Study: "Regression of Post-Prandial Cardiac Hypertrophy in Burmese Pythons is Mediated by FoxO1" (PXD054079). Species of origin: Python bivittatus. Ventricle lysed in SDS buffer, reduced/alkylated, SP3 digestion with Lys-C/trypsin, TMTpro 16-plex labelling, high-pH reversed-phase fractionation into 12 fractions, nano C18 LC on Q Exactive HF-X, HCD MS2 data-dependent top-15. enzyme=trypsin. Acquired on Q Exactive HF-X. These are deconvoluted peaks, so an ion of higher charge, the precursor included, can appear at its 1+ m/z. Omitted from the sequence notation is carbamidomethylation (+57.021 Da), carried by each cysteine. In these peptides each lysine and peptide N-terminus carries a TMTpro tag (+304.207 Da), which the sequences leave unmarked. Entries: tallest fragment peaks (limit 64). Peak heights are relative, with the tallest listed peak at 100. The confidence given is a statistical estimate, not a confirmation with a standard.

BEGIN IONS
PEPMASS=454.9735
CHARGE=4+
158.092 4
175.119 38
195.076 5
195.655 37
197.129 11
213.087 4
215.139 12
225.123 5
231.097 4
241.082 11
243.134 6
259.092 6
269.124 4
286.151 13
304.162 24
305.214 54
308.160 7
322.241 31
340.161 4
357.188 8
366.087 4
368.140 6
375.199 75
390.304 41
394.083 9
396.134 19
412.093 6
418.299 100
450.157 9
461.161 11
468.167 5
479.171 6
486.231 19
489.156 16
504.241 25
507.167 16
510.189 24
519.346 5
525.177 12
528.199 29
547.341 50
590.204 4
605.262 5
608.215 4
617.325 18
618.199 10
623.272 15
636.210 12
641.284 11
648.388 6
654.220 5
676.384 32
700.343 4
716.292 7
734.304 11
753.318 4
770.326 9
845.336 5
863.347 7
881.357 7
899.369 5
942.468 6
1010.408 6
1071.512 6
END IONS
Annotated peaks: [(418.299, "b1"), (375.199, "y3"), (305.214, "intact tag"), (547.341, "b2"), (390.304, "a1"), (175.119, "y1"), (676.384, "b3"), (504.241, "y4"), (304.162, "y2"), (486.231, "y4-H2O"), (396.134, "internal ELE(al)"), (617.325, "y5"), (286.151, "y2-H2O"), (215.139, "internal EL-CO"), (525.177, "internal EELE(al)"), (241.082, "internal EE-H2O"), (394.083, "internal E(al)EE-H2O"), (357.188, "y3-H2O"), (259.092, "internal EE"), (1071.512, "b6"), (648.388, "a3"), (942.468, "b5"), (1010.408, "y8-H2O"), (412.093, "internal E(al)EE"), (243.134, "internal EL"), (519.346, "a2"), (225.123, "internal EL-H2O"), (158.092, "y1-NH3"), (231.097, "internal EE-CO")]
Suggested sequence: IEELEEELEAER + an aluminium ion in place of three protons (+23.958 Da) (site open), probability 0.45; else IEELEEEIEAER and an aluminium ion in place of three protons (+23.958 Da), position not fixed by the fragments, probability 0.45
I/L variants: identical fragment masses.